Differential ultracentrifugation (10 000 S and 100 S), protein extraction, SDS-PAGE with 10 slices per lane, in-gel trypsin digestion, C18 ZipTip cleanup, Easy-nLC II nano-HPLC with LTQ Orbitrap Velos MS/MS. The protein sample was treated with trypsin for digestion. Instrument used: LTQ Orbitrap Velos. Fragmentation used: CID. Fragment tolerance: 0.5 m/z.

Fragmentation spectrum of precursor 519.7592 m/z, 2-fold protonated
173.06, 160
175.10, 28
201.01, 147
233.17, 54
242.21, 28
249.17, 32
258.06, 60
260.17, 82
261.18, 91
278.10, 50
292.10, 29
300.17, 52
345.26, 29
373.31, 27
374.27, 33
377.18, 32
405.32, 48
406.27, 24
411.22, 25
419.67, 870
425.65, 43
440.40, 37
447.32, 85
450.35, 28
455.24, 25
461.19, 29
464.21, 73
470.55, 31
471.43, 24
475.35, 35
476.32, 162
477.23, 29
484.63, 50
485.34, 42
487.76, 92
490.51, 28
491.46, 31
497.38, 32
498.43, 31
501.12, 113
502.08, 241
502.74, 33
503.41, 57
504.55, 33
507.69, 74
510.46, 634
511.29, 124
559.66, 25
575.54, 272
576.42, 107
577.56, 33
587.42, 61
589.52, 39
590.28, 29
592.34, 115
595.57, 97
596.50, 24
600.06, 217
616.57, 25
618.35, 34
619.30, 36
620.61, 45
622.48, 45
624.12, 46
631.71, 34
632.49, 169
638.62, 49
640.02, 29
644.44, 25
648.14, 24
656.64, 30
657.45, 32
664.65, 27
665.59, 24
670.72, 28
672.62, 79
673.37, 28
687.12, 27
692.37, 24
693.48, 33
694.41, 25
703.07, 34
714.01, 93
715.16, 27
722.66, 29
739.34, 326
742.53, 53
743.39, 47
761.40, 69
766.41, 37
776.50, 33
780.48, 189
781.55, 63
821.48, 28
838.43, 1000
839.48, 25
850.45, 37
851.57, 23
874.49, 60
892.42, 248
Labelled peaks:
* 278.10 = y2 +MK
* 464.21 = y3 +W
* 592.34 = y4 +Q
* 739.34 = y5 +M(+15.99)
* 838.43 = y6 +V
* 419.67 = y6++
* 476.32 = y7++ +I
* 201.01 = b2 +SI
* 300.17 = b3 +V
* 447.32 = b4 +M(+15.99)
* 761.40 = b6 +QW
* 892.42 = b7 +M
* 260.17 = y2-H2O
* 261.18 = y2-NH3
* 874.49 = b7-H2O
* 173.06 = a2
* 510.46 = prec-H2O++
* 839.48 = y6 13C
First choice: SIVM(+15.99)QWMK [very strong, 99%]
Elemental formula: C46H75N11O12S2 | Error: +0.0 ppm | Matched intensity: 50% | Bonds covered: 7 of 7 | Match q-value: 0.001 | Observed mass: 1037.504 Da